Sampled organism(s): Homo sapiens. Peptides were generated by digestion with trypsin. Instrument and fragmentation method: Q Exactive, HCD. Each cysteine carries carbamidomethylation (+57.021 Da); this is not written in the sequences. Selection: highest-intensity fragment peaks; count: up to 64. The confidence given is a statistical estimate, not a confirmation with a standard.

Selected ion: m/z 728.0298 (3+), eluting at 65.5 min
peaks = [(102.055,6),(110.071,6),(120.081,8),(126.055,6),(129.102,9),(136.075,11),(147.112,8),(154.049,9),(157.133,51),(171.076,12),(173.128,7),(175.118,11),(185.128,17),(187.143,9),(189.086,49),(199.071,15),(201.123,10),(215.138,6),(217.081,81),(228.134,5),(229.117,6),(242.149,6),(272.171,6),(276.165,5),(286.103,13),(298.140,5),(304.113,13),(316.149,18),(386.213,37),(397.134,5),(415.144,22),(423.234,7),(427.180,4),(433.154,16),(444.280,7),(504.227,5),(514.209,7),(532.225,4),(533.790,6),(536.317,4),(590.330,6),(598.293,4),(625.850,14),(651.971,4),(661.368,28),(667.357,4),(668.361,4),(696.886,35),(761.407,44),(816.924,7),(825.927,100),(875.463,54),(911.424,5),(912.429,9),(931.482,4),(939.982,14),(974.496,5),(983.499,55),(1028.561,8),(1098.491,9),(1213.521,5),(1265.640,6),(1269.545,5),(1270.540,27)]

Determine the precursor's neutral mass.
2181.068 Da, i.e. (m/z − 1.00728) × 3.

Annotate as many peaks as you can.
175.118,y1
272.171,y2
386.213,y3
598.293,y5
533.790,y9^2
590.330,y10^2
625.850,y11^2
661.368,y12^2
696.886,y13^2
761.407,y14^2
825.927,y15^2
875.463,y16^2
939.982,y17^2
983.499,y18^2
217.081,b2
304.113,b3
433.154,b4
532.225,b5
816.924,y15-H2O^2
974.496,y18-H2O^2
199.071,b2-H2O
286.103,b3-H2O
415.144,b4-H2O
514.209,b5-H2O
1098.491,b11-H2O
189.086,a2
504.227,a5
201.123,int(EV-CO)
229.117,int(EV)
298.140,int(SEV-H2O)
316.149,int(SEV)
102.055,imm E

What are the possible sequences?
- SESEVEEAAAIIAQRPDNPR | 0.99
Another precursor seems to contribute: AIGDGEDEMLFTR, charge 2, m/z 727.33; its peaks: b2 185.128, b3 242.149, y2 276.165, y3 423.234, y4 536.317, y5 667.357, y7 911.424, y11 1269.545